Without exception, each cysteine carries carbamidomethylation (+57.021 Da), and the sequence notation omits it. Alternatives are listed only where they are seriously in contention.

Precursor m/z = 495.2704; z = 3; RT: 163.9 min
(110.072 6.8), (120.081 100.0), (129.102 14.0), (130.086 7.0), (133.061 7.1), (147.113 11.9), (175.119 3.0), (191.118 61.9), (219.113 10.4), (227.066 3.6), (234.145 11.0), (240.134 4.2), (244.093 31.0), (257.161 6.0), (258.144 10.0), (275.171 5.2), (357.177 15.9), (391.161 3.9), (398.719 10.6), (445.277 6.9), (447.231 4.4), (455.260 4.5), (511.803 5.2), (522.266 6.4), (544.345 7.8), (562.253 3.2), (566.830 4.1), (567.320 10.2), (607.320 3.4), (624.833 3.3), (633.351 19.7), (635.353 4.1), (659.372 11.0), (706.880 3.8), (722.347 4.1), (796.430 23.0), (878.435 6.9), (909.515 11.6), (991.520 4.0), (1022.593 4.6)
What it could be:
1. AFDQLIHDVGIQK (confident)
Formula: C67H106N18O20 | Monoisotopic mass: 1482.7831 Da | Explained intensity: 86% | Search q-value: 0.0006
Ion assignments:
(110.072 6.8) Imm-H, (120.081 100.0) Imm-F, (129.102 14.0) y1-H2O, (130.086 7.0) y1-NH3, (133.061 7.1) ?, (147.113 11.9) y1, (175.119 3.0) ?, (191.118 61.9) a2, (219.113 10.4) b2, (227.066 3.6) ?, (234.145 11.0) ?, (240.134 4.2) ?, (244.093 31.0) int. DQ, (257.161 6.0) y2-H2O, (258.144 10.0) y2-NH3, (275.171 5.2) y2, (357.177 15.9) int. DQL, (391.161 3.9) int. FDQ, (398.719 10.6) y7++, (445.277 6.9) y4, (447.231 4.4) ?, (455.260 4.5) y8++, (511.803 5.2) y9++, (522.266 6.4) ?, (544.345 7.8) y5, (562.253 3.2) ?, (566.830 4.1) y10-H2O++, (567.320 10.2) y10-NH3++, (607.320 3.4) ?, (624.833 3.3) y11-NH3++, (633.351 19.7) y11++, (635.353 4.1) ?, (659.372 11.0) y6, (706.880 3.8) y12++, (722.347 4.1) ?, (796.430 23.0) y7, (878.435 6.9) ?, (909.515 11.6) y8, (991.520 4.0) ?, (1022.593 4.6) y9

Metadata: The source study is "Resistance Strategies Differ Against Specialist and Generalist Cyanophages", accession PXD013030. Enzyme: trypsin. Mass spectrometer: Q Exactive. Fragmentation method: HCD.